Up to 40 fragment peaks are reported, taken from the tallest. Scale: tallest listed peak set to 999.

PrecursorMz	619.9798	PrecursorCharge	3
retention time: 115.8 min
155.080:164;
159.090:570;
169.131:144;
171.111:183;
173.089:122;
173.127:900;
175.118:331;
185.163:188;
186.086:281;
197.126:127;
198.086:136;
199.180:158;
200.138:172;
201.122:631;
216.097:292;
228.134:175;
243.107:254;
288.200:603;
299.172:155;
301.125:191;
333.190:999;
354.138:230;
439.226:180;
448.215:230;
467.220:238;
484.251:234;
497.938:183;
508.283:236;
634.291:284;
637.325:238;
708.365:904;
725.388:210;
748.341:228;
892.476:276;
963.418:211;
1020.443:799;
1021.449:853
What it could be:
* GAGANIAGILGSQNWDWK (secure)
PTMs: none
Monoisotopic mass: 1856.9169 Da
Precursor error: +0.3 ppm
Residues the ladder does not order: G1-G3, A4-I6, A7-I9, S12-Q13, W17-K18
Identified fragments:
- 333.190: y2
- 708.365: b9-NH3
- 1021.449: y8 13C
- 1020.443: y8
- 159.090: imm W
- 216.097: y3-NH3(2+)
- 634.291: y4
- 186.086: b3
- 243.107: internal QN
- 467.220: b6-NH3
- 484.251: b6
- 448.215: y3
- 354.138: b5-NH3
- 748.341: y5
- 963.418: y7
- 725.388: b9
- 301.125: internal NW
- 171.111: internal GI
- 228.134: internal NI
- 200.138: internal NI-CO

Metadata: Protein digestion was performed with trypsin. Run on Q Exactive.